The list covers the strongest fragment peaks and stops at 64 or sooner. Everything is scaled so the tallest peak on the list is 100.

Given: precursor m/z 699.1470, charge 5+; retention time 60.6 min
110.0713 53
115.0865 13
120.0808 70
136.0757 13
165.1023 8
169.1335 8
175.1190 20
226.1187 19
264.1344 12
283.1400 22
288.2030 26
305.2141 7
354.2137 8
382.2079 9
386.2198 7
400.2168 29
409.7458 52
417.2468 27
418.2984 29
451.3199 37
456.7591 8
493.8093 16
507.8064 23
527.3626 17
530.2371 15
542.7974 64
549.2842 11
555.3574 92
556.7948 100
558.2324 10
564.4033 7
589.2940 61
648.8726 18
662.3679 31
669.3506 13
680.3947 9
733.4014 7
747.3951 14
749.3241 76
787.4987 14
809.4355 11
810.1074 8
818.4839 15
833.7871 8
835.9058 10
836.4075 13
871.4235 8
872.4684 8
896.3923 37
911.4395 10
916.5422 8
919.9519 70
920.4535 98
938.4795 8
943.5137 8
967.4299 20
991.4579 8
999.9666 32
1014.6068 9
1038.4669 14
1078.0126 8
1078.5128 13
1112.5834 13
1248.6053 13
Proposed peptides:
1. [TMTpro]-LHPPS[Phospho]PVPQGVC[Carbamidomethyl]PAHREPLAAFC[Carbamidomethyl]GDELR (confidence 0.99)
Elemental formula: C144[13C]7H237N42[15N]2O45PS2; Calculated mass: 3490.6964 Da; Precursor mass error: +0.6 ppm; Intensity explained: 77%; Protein: E3 ubiquitin-protein ligase TRIM11 (TRIM11, Q96F44)
Fragment ions:
- H immonium, 110.0713
- F immonium, 120.0808
- y1, 175.1190
- internal-PQ, 226.1187
- internal-PQG, 283.1400
- y2, 288.2030
- whole tag, 305.2141
- internal-VPQG, 382.2079
- y3-NH3, 400.2168
- b5-H3PO4^2, 409.7458
- y3, 417.2468
- b1, 418.2984
- b7-H3PO4^2, 507.8064
- a2, 527.3626
- b2, 555.3574
- b7^2, 556.7948
- internal-PPS[Phospho]PV, 558.2324
- y5, 589.2940
- b10-H3PO4^2, 648.8726
- b9^2, 669.3506
- b11^2, 747.3951
- y6, 749.3241
- b5-H3PO4, 818.4839
- y14^2, 835.9058
- y14^2 13C, 836.4075
- y15^2, 871.4235
- y7, 896.3923
- y16^2, 919.9519
- y16^2 13C, 920.4535
- y8, 967.4299
- y17-NH3^2, 991.4579
- y17^2, 999.9666
- b7-H3PO4, 1014.6068
- y9, 1038.4669
- y19^2, 1078.0126
- y19^2 13C, 1078.5128
- b7, 1112.5834
- y11, 1248.6053

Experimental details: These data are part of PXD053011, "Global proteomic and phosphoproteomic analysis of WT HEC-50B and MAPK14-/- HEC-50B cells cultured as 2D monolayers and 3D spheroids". The sample comes from Homo sapiens. The sample: strain: HEC-50B; material: cells; time: 12 days culture; extract: phosphopeptides (Fe-NTA enrichment); mixed conditions: wild type and MAPK14 knockout, 2D monolayer and 3D spheroid; fraction: 2. The digest was prepared with trypsin. The instrument was Orbitrap Exploris 480, and the fragmentation method was HCD.